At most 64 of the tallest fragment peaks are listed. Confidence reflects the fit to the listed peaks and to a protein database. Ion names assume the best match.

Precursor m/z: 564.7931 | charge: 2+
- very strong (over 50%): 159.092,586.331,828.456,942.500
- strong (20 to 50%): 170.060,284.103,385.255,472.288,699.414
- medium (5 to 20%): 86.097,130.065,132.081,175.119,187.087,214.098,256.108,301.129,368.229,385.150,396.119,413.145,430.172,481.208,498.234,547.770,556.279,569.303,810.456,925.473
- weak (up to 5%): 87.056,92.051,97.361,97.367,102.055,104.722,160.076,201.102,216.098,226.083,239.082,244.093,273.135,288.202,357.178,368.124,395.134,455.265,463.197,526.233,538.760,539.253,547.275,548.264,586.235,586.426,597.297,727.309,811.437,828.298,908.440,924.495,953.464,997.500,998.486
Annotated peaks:
ion	m/z
imm W	159.09
y7	828.46
y5	586.33
y8	942.50
b2-NH3	284.10
y6	699.41
y4	472.29
y3	385.26
b2	301.13
b3-NH3	413.15
y1	175.12
imm L/I	86.10
b3	430.17
y8-NH3	925.47
y3-NH3	368.23
prec-NH3++	556.28
y5-NH3	569.30
internal NE	244.09
b4-NH3	526.23
y7-NH3	811.44
y2	288.20
internal NE-CO	216.10
a2	273.14
b6-NH3	727.31
y4-NH3	455.27
internal NE-H2O	226.08
imm N	87.06
imm E	102.06
y8-H2O	924.50
internal NEL	357.18
Plausible peptides: {"WNELNSPLR": 0.99}
Mods: none
Precursor error: -0.6 ppm
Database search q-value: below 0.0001
Protein: Enoyl-[acyl-carrier-protein] reductase [NADH] (Pden_0857, A1B0C5)
Protein positions: 214-222
Residues the ladder does not order: none

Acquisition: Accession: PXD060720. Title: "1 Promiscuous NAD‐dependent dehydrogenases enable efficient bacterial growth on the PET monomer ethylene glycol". Biological source: Paracoccus denitrificans SD1. For digestion, trypsin was used. Acquisition details: instrument Orbitrap Exploris 480, fragmentation HCD.